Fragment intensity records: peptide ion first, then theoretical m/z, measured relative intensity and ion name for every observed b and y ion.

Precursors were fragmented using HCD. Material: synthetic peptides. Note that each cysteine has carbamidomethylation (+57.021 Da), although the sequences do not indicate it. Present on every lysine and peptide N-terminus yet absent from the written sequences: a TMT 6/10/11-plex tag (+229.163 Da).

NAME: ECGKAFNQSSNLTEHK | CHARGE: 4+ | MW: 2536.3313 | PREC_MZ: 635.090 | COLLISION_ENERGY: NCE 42
Peak m/z|Relative intensity|Ion
257.171|460|y2(2+)
359.213|150|b1
372.216|90|y4(2+)
376.276|1000|y1
467.265|360|b4(2+)
502.784|600|b5(2+)
513.335|550|y2
519.243|70|b2
576.318|370|b6(2+)
633.339|510|b7(2+)
642.377|300|y3
697.369|320|b8(2+)
740.885|170|b9(2+)
743.425|240|y4
784.401|160|b10(2+)
841.422|340|b11(2+)
856.509|70|y5

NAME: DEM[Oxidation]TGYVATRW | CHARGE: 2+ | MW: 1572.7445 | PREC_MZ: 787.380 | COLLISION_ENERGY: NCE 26
Peak m/z|Relative intensity|Ion
205.097|90|y1
345.197|600|b1
361.198|60|y2
462.246|70|y3
474.240|470|b2
533.283|140|y4
621.275|160|b3
632.352|130|y5
685.335|1000|b10(2+)
722.323|140|b4
795.415|100|y6
852.436|600|y7
942.408|430|b6
953.484|210|y8
1041.476|420|b7
1100.519|190|y9
1112.513|180|b8
1213.561|100|b9
1229.562|290|y10

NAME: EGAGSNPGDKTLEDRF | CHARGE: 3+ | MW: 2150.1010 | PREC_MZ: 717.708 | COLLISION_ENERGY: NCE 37
Peak m/z|Relative intensity|Ion
166.086|59|y1
322.187|1000|y2
359.213|392|b1
416.234|177|b2
437.214|471|y3
487.271|235|b3
544.293|196|b4
566.257|59|y4
569.327|686|y7(2+)
626.840|59|y8(2+)
631.325|255|b5
655.351|20|y9(2+)
679.341|78|y5
686.367|137|b10(2+)
703.878|294|y10(2+)
736.891|118|b11(2+)
745.368|588|b6
760.899|39|y11(2+)
780.389|59|y6
793.433|78|b12(2+)
832.926|59|y13(2+)
857.954|177|b13(2+)
868.444|39|y14(2+)
896.955|118|y15(2+)
899.442|39|b8
915.468|314|b14(2+)
1014.469|314|b9
1137.646|59|y7
1406.748|59|y10

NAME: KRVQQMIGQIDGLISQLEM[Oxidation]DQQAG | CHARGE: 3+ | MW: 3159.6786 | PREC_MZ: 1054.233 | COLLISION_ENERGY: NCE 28
Peak m/z|Relative intensity|Ion
275.135|95|y3
403.194|48|y4
615.381|95|b6(2+)
665.256|95|y6
671.923|238|b7(2+)
764.463|143|b9(2+)
794.299|48|y7
821.005|286|b10(2+)
878.519|762|b11(2+)
907.030|143|b12(2+)
963.572|667|b13(2+)
1020.114|1000|b14(2+)
1063.630|143|b15(2+)
1127.659|286|b16(2+)
1184.201|286|b17(2+)
1248.722|238|b18(2+)
1322.240|143|b19(2+)
1379.753|95|b20(2+)
1443.783|95|b21(2+)

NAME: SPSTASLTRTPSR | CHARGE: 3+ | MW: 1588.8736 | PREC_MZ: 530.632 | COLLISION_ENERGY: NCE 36
Peak m/z|Relative intensity|Ion
175.119|900|y1
262.151|30|y2
308.680|50|y5(2+)
317.202|370|b1
359.204|250|y3
460.251|240|y4
494.780|40|y9(2+)
501.287|160|b3
565.822|120|b9(2+)
588.820|50|y11(2+)
602.335|440|b4
616.353|160|y5
637.347|770|y12(2+)
673.372|300|b5
708.388|510|b12(2+)
717.400|1000|y6
760.404|310|b6
830.484|40|y7
873.488|100|b7

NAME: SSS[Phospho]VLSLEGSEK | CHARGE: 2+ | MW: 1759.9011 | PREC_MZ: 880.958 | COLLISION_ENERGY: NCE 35
Peak m/z|Relative intensity|Ion
317.202|420|b1
376.276|1000|y1
404.234|260|b2
505.318|190|y2
592.350|160|y3
649.372|710|y4
778.414|380|y5
783.385|100|b5
891.498|240|y6
978.531|490|y7
1091.615|340|y8
1190.683|140|y9

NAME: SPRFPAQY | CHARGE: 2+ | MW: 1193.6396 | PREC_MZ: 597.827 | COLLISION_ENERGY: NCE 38
Peak m/z|Relative intensity|Ion
182.081|325|y1
310.140|275|y2
317.202|1000|b1
359.216|250|b4(2+)
381.177|75|y3
407.742|175|b5(2+)
443.261|375|b6(2+)
478.230|450|y4
507.290|850|b7(2+)
570.356|225|b3
625.298|250|y5
717.424|75|b4
878.452|925|y7
885.514|225|b6

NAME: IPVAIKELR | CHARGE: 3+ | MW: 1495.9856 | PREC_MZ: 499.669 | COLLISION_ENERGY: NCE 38
Peak m/z|Relative intensity|Ion
175.119|330|y1
288.203|240|y2
343.254|590|b1
387.755|10|y4(2+)
417.246|10|y3
444.297|20|y5(2+)
479.816|50|y6(2+)
529.350|30|y7(2+)
539.375|70|b3
540.881|110|b6(2+)
577.877|1000|y8(2+)
605.402|230|b7(2+)
610.413|80|b4
661.944|70|b8(2+)
723.497|10|b5
958.625|20|y6
1154.746|30|y8

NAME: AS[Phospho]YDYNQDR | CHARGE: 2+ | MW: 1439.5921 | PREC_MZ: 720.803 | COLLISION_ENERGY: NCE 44
Peak m/z|Relative intensity|Ion
175.119|1000|y1
290.146|90|y2
301.207|300|b1
418.204|70|y3
468.206|10|b2
532.247|60|y4
695.311|560|y5
746.296|50|b4
810.338|50|y6
973.401|40|y7
1151.461|10|b7

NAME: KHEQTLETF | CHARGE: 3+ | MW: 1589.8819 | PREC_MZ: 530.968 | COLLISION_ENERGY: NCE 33
Peak m/z|Relative intensity|Ion
166.086|800|y1
267.134|510|y2
294.218|10|b1(2+)
362.747|90|b2(2+)
396.177|10|y3
427.268|190|b3(2+)
491.298|350|b4(2+)
541.822|910|b5(2+)
587.428|20|b1
598.364|610|b6(2+)
662.885|1000|b7(2+)
713.409|140|b8(2+)

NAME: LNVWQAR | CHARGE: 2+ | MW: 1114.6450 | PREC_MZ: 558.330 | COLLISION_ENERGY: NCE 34
Peak m/z|Relative intensity|Ion
175.119|760|y1
246.156|80|y2
343.254|300|b1
374.215|90|y3
457.297|370|b2
556.366|1000|b3
560.294|180|y4
659.362|100|y5
742.445|440|b4
773.405|410|y6
870.503|320|b5
941.541|200|b6

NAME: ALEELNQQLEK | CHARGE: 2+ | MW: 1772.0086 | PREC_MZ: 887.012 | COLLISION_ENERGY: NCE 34
Peak m/z|Relative intensity|Ion
301.207|820|b1
376.276|1000|y1
414.291|500|b2
505.318|510|y2
543.334|670|b3
618.402|450|y3
672.377|820|b4
746.461|290|y4
785.461|450|b5
874.520|220|y5
899.504|360|b6
988.562|370|y6
1027.562|270|b7
1101.646|230|y7
1155.621|270|b8
1230.689|180|y8
1268.705|140|b9
1359.732|140|y9
1397.747|140|b10
1472.816|110|y10